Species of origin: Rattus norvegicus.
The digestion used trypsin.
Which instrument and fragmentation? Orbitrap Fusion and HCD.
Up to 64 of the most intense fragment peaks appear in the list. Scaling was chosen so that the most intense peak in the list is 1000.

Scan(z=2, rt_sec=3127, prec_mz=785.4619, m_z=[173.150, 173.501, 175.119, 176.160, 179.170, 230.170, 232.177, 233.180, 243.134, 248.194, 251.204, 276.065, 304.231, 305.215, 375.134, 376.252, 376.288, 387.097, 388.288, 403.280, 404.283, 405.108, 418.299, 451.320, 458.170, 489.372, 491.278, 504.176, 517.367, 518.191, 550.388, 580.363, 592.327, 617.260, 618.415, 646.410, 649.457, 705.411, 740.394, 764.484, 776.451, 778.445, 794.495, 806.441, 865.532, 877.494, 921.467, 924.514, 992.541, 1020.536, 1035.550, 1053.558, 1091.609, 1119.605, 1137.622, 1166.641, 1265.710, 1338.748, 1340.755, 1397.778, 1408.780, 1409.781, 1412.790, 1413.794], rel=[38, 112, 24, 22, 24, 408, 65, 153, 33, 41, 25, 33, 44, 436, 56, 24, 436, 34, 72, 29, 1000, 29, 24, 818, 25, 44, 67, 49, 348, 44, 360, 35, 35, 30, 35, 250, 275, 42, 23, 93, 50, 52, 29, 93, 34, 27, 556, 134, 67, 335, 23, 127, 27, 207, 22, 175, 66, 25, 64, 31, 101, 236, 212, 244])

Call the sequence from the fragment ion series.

The uncharged mass of the precursor at m/z 785.4619 (2+) is 1568.909 Da.

y series from the C-terminal end, starting value H2O + H+ (19.018):
y1 451.320: +432.302 = K(+304.21)
y2 550.388: +99.068 = V
y3 649.457: +99.069 = V
y4 764.484: +115.027 = D
y5 924.514: +160.030 = C(+57.02)
y6 1053.558: +129.044 = E
y7 1166.641: +113.083 = L/I
Taking the last y ion from MH+ leaves 403.28 = V with the terminal +304.21

b ladder (N-terminus first), start = proton (1.007):
b1 404.283: +403.276 = V with the terminal +304.21
b2 517.367: +113.084 = L/I
b3 646.410: +129.043 = E
b4 806.441: +160.031 = C(+57.02)
b5 921.467: +115.026 = D
b6 1020.536: +99.069 = V
b7 1119.605: +99.069 = V
Spacing between the final b ion and MH+ minus water: 432.30 = K(+304.21)

Spectrum assigned to (+304.21)-VIEC(+57.02)DVVK(+304.21) (calc. 1568.909 Da). The mass differences alone cannot distinguish L from I.

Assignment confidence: confident
Annotated peaks:
int(IE)	243.13
int(C(+57.02)D)	276.07
tag ion	305.22
int(C(+57.02)DV)	375.13
a1	376.29
int(EC(+57.02)D-18)	387.10
b1	404.28
int(EC(+57.02)D)	405.11
y1	451.32
a2	489.37
int(EC(+57.02)DV)	504.18
b2	517.37
int(IEC(+57.02)D)	518.19
y2	550.39
a3	618.42
b3	646.41
y3	649.46
y4	764.48
precursor-18^2	776.45
a4	778.45
b4	806.44
b5	921.47
y5	924.51
a6	992.54
b6	1020.54
y6-18	1035.55
y6	1053.56
a7	1091.61
b7	1119.61
y7	1166.64